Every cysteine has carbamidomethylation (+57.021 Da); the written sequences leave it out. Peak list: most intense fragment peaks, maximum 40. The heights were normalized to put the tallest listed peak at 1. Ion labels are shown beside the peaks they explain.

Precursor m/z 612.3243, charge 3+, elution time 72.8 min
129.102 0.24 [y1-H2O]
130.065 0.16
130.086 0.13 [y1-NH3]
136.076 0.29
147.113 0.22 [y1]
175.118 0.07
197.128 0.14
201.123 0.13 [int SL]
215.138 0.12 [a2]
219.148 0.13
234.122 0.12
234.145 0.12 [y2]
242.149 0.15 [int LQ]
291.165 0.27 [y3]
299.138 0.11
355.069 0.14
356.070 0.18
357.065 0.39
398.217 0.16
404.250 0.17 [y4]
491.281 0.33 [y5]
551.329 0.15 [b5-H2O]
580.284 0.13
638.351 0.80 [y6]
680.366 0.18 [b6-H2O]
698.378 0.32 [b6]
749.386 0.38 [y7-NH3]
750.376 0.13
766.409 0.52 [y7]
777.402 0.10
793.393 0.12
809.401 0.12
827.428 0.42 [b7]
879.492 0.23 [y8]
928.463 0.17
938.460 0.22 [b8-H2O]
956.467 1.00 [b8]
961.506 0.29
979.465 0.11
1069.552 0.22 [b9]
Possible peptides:
- Q(deam)IRGLEEELQFSLGSK: near certain
Elemental formula: C80H131N21O28
Calculated monoisotopic mass: 1833.9472 Da
Precursor error: +2.1 ppm
Residues the ladder does not order: Q1-E6

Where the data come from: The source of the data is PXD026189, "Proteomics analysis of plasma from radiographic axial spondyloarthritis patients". Derived from Homo sapiens. The proteins underwent trypsin digestion. What were the spectra measured on? Q Exactive HF.